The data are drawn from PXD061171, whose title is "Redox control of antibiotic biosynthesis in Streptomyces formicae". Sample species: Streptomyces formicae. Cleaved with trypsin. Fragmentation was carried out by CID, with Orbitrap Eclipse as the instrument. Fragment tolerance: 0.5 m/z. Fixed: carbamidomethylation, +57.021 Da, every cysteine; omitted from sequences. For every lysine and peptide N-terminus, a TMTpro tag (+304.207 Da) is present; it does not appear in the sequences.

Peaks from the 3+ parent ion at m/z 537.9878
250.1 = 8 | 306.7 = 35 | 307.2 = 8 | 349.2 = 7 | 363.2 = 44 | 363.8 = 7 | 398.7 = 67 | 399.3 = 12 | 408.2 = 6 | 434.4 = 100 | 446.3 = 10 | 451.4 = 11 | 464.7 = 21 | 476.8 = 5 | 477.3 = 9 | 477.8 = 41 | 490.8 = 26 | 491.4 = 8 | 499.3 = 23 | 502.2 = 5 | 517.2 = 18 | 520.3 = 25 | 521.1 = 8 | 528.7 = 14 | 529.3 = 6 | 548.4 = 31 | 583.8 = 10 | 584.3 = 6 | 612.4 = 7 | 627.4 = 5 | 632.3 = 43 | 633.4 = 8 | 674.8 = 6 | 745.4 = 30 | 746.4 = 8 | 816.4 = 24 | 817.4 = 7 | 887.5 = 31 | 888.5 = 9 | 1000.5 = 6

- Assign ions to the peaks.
  446.3 -> y4 | 517.2 -> y5 +A | 632.3 -> y6 +D | 745.4 -> y7 +L | 816.4 -> y8 +A | 887.5 -> y9 +A | 1000.5 -> y10 +L | 499.3 -> b2 +GH | 612.4 -> b3 +L | 306.7 -> b3²⁺ | 363.2 -> b4²⁺ +L | 398.7 -> b5²⁺ +A | 434.4 -> b6²⁺ +A | 490.8 -> b7²⁺ +L | 548.4 -> b8²⁺ +D | 583.8 -> b9²⁺ +A | 627.4 -> b10²⁺ +S | 674.8 -> b11-H2O²⁺ | 633.4 -> y6+i | 746.4 -> y7+i | 817.4 -> y8+i | 888.5 -> y9+i

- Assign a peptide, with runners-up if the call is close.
  GHLLAALDASLAR
Confidence: 99%